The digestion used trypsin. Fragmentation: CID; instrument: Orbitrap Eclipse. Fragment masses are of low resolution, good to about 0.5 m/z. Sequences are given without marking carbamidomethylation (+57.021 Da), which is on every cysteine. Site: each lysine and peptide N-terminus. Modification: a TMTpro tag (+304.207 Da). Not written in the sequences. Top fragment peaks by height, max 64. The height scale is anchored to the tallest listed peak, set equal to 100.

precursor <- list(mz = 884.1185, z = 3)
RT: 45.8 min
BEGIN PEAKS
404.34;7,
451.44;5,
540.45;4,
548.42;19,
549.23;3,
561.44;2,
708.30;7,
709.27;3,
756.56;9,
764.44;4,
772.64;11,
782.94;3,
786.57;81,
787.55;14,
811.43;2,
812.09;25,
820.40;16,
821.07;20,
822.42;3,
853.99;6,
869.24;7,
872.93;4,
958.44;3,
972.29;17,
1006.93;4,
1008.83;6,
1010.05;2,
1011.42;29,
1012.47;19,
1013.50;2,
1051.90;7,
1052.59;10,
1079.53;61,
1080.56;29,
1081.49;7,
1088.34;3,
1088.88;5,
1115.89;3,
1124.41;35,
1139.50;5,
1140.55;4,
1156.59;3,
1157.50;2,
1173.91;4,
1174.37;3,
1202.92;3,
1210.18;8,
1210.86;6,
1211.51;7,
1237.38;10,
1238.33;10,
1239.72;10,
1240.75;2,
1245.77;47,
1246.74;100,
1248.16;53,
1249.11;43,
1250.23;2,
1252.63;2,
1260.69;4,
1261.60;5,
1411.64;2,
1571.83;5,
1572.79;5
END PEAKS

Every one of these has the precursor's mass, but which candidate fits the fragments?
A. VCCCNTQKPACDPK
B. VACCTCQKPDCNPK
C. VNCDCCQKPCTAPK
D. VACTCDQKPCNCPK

D fits best.

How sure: very high, 99%
Matched peaks: 404.34 b1; 451.44 y1; 540.45 y6++; 548.42 y2; 549.23 y2 isotope; 708.30 y3; 709.27 y3 isotope; 756.56 y7++; 786.57 b8++; 812.09 y8-NH3++; 820.40 y8++; 822.42 y4; 972.29 b11++; 1008.83 y11++; 1011.42 b6; 1012.47 b6 isotope; 1051.90 b12++; 1079.53 y6; 1080.56 y6 isotope; 1124.41 y13++; 1139.50 b7; 1140.55 b7 isotope; 1571.83 b8; 1572.79 b8 isotope